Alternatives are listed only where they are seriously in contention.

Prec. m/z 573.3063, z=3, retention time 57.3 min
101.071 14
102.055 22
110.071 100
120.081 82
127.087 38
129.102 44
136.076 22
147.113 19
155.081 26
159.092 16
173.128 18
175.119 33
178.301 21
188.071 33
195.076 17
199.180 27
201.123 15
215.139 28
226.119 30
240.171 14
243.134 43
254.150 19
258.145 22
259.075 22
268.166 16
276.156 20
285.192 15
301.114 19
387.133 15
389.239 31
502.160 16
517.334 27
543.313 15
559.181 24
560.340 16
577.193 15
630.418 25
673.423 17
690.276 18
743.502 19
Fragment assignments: 147.113 [y1+ +K] | 276.156 [y2+ +E] | 389.239 [y3+ +I] | 560.340 [y4+ +K[Carbamyl]] | 673.423 [y5+ +I] | 577.193 [b5+] | 690.276 [b6+ +I] | 129.102 [y1-H2O+] | 258.145 [y2-H2O+] | 543.313 [y4-NH3+] | 259.075 [b2-H2O+] | 387.133 [b3-H2O+] | 502.160 [b4-H2O+] | 559.181 [b5-H2O+] | 102.055 [a1+] | 301.114 [int. QDG] | 101.071 [Q immonium]
Best candidate: EM[Oxidation]QDGILELIK[Carbamyl]IEK - 0.85
Monoisotopic mass: 1716.8968 Da
Precursor error: +0.2 ppm
Share of listed intensity explained: 34%
Cleavages seen: 7 of 13
Neutral mass: 1716.897 Da
Residues whose order the peaks leave open: E1-G5, L7-L9

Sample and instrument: Source organism: Scylla paramamosain. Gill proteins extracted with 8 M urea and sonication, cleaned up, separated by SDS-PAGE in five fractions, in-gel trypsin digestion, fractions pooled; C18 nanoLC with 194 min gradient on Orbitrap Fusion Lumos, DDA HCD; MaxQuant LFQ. The digesting enzyme was trypsin. Mass spectrometer: Orbitrap Fusion Lumos. Fragmentation method: HCD.